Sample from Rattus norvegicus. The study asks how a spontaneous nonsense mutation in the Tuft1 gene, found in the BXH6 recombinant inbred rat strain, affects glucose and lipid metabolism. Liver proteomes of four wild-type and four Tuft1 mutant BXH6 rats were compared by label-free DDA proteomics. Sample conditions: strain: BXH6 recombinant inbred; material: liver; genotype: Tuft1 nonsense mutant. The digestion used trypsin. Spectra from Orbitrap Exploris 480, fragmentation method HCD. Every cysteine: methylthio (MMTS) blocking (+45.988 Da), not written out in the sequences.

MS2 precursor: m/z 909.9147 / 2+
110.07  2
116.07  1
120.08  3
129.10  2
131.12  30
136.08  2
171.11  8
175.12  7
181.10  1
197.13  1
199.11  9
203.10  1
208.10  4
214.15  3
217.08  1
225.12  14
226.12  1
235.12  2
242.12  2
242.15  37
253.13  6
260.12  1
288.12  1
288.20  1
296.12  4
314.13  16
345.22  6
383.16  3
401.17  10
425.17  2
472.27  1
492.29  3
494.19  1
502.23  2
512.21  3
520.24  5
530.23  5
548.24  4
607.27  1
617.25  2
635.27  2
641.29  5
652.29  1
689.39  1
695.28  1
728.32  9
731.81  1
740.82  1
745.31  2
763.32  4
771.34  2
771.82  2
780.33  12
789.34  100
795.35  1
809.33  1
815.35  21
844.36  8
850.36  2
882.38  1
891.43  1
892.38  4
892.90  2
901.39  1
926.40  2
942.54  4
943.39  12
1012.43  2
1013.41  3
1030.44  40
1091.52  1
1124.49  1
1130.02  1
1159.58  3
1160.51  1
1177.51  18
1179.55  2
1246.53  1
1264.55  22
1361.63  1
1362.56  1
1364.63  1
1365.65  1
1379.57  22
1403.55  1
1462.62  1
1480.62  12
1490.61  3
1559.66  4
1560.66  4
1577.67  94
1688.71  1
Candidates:
1. LQPTDSFSQSSCFGLR (99%)
Mods: only the fixed ones
Intensity explained: 78%
Backbone bonds with an ion: 13 of 15
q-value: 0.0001
Precursor neutral mass: 1817.815 Da
Peak labels: 789.34 is y14²⁺ | 1577.67 is y14 | 1030.44 is y9 | 242.15 is b2 | 1379.57 is y12 | 1264.55 is y11 | 815.35 is y7 | 1177.51 is y10 | 314.13 is internal PTD | 225.12 is b2-NH3 | 1480.62 is y13 | 780.33 is y14-H2O²⁺ | 401.17 is internal PTDS | 728.32 is y6 | 199.11 is internal PT | 171.11 is internal GL | 844.36 is y15-H2O²⁺ | 175.12 is y1 | 345.22 is y3 | 641.29 is y5 | 548.24 is internal PTDSF | 1560.66 is y14-H2O+i | 296.12 is internal PTD-H2O | 1559.66 is y14-H2O | 492.29 is y4 | 214.15 is a2 | 120.08 is imm. F | 1013.41 is y9-NH3 | 635.27 is internal PTDSFS | 1012.43 is y9-H2O | 1462.62 is y13-H2O | 740.82 is y13²⁺ | 181.10 is internal PT-H2O | 731.81 is y13-H2O²⁺ | 1688.71 is y15-NH3 | 901.39 is prec-NH3²⁺ | 288.20 is y2 | 1160.51 is b11-H2O | 1246.53 is y11-H2O | 217.08 is internal TD | 1362.56 is y12-NH3